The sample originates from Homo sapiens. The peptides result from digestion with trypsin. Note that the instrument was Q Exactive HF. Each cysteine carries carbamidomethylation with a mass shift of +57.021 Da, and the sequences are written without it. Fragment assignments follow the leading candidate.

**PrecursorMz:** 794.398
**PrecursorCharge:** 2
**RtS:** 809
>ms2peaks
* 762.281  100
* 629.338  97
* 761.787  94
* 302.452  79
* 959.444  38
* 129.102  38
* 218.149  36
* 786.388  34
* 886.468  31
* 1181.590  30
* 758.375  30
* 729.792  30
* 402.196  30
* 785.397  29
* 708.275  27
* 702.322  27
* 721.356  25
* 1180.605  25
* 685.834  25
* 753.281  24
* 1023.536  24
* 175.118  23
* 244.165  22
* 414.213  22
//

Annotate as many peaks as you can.
- y2 +AK, 218.15
- y5 +PWQ, 629.34
- y6 +Q[Deamidated], 758.38
- y7 +K, 886.47
- y8 +H, 1023.54
- b4, 402.20
- b6 +YH, 702.32
- b8 +KQ[Deamidated], 959.44
- b11²⁺ +PWQ, 685.83
- b12²⁺ +A, 721.36
- y1-H2O, 129.10
- precursor-H2O²⁺, 785.40

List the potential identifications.
#1 KGTDYHKQ[Deamidated]PWQAK [99%]

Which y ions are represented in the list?
y2, y5, y6, y7 and y8.

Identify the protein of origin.
Complement factor B (CFB, P00751), residues 486 to 498.